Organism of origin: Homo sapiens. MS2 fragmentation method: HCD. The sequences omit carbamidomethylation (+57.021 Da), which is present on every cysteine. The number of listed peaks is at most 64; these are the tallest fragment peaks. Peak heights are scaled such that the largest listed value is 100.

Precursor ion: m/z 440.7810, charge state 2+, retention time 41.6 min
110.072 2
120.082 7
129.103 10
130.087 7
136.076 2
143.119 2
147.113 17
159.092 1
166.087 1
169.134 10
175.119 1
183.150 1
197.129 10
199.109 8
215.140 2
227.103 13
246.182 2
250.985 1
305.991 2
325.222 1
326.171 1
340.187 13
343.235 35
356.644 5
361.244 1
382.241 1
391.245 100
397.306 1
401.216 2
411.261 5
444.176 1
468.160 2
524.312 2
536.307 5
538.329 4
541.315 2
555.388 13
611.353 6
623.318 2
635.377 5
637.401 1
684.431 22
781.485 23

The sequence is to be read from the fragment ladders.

Converting the precursor at m/z 440.7810 (2+) to neutral mass gives 879.547 Da.

In the y series, reading runs from the C-terminus and begins at water plus a proton (19.018):
y1 147.113: +128.095 = K
y2 246.182: +99.069 = V
y3 343.235: +97.053 = P
y5 555.388: +212.153 = a gap that may be L/I + V (this step gives no order)
y6 684.431: +129.043 = E
y7 781.485: +97.054 = P
Subtracting the last y ion from MH+: 99.07 = V

b series, N-terminal residue first, counted from a proton (1.007):
b2 197.129: +196.122 = a gap that may be P + V (this step gives no order)
b3 326.171: +129.042 = E
b5 538.329: +212.158 = a gap that may be L/I + V (this step gives no order)
b6 635.377: +97.048 = P
From the final b ion to the full peptide (MH+, water subtracted): 227.17 = a gap that may be K + V (this step gives no order)

Putting the steps together: VPE<212.158>PVK. This is not a full sequence.

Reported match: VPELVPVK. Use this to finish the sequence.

The gap of 212.158 is LV, calculated 212.152.
Calculated mass 879.543 Da; observed 879.547 Da.

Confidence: 99%
Peak identities:
| m/z | ion |
|---|---|
| 129.103 | y1-H2O |
| 130.087 | y1-NH3 |
| 147.113 | y1 |
| 169.134 | a2 |
| 197.129 | b2 |
| 199.109 | PE-CO internal |
| 227.103 | PE internal |
| 246.182 | y2 |
| 325.222 | y3-H2O |
| 326.171 | b3 |
| 340.187 | PEL internal |
| 343.235 | y3 |
| 382.241 | y7-H2O^2+ |
| 391.245 | y7^2+ |
| 536.307 | PELVP internal |
| 538.329 | b5 |
| 555.388 | y5 |
| 635.377 | b6 |
| 684.431 | y6 |
| 781.485 | y7 |